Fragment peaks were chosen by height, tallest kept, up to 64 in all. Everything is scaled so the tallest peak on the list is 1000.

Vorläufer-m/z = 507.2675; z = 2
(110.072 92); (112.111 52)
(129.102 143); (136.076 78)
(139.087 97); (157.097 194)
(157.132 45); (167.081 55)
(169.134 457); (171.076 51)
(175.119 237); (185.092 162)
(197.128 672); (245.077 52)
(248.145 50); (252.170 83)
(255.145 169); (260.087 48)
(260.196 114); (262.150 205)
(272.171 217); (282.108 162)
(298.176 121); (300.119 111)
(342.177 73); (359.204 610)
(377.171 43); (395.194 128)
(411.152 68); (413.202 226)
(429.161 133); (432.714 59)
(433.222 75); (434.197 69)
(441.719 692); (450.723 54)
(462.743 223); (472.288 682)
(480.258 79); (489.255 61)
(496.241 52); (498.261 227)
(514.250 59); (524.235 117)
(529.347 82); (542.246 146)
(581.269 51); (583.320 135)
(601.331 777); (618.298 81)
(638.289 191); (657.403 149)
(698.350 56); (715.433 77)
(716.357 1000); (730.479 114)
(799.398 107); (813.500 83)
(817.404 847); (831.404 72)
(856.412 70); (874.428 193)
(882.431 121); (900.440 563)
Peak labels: {"y1+": 175.119, "y2+": 272.171, "y3+": 359.204, "y4+": 472.288, "y5+": 601.331, "y6+": 716.357, "y7+": 817.404, "y8+": 874.428, "b2+": 197.128, "b3+": 298.176, "b4+": 413.202, "b5+": 542.246, "y2-NH3+": 255.145, "y3-NH3+": 342.177, "y5-H2O+": 583.320, "y6-H2O+": 698.350, "y7-H2O+": 799.398, "y8-H2O+": 856.412, "b4-H2O+": 395.194, "b5-H2O+": 524.235, "a1+": 112.111, "a2+": 169.134, "a5+": 514.250, "precursor-H2O++": 498.261, "internal SP-CO": 157.097, "internal SP-H2O": 167.081, "internal SP": 185.092, "internal DE": 245.077}
Assignment: (+26)-LGTDEISPR
Estimated probability: 0.85
Other possibilities: -
PTMs: an acetaldehyde adduct on the N-terminus
Backbone bonds with an ion: 8 of 8
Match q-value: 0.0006
Observed mass: 1012.520 Da
Residues whose order the peaks leave open: none

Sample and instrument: Proteins were subjected to digestion with trypsin. The spectra come from Orbitrap Fusion Lumos, and fragmentation was by HCD.